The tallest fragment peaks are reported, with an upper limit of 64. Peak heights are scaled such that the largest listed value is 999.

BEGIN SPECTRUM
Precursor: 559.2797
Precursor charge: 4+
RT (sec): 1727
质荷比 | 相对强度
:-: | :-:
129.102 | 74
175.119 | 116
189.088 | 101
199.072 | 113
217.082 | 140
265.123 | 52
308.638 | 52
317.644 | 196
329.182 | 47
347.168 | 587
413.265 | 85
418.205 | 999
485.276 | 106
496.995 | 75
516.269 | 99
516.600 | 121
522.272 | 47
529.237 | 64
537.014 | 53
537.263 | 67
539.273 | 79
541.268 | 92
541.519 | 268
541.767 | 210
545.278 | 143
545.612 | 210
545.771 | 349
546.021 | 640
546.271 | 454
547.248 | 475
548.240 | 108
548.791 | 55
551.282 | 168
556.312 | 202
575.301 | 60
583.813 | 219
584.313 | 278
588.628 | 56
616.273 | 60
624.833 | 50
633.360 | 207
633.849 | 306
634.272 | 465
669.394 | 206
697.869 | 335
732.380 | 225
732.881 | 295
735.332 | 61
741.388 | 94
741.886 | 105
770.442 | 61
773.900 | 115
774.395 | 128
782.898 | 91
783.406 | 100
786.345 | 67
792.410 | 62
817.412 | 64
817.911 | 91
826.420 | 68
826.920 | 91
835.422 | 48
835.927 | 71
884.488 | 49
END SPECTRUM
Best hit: KAEGVALTNATGAVESTSQ[+0.9840]AGDR
Reliability: confident
Modified residues: deamidation on Q19
Precursor mass error: +3.3 ppm
Intensity explained: 45%
Taxon: Homo sapiens
Measured neutral mass: 2233.090 Da
Residues the ladder does not order: K1-E3, G4-V5, A10-S16, G21-D22
Matched peaks: y1 at 175.119, internal ST at 189.088, internal ES-H2O at 199.072, internal ES at 217.082, y5-H2O(2+) at 265.123, y6-H2O(2+) at 308.638, y6(2+) at 317.644, b3 at 329.182, y3 at 347.168, y4 at 418.205, b5 at 485.276, y5-H2O at 529.237, y5 at 547.248, b12-NH3(2+) at 548.791, b6 at 556.312, b13-H2O(2+) at 583.813, b13-H2O(2+)+i at 584.313, y6-H2O at 616.273, b7 at 669.394, b15-H2O(2+) at 697.869, y7 at 735.332, b16-H2O(2+) at 741.388, b16-H2O(2+)+i at 741.886, b8 at 770.442, b18-H2O(2+) at 835.422, b18-H2O(2+)+i at 835.927, b9 at 884.488

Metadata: The biological source of the sample is Homo sapiens. Enzymatic digestion was performed using trypsin. The method of fragmentation was HCD.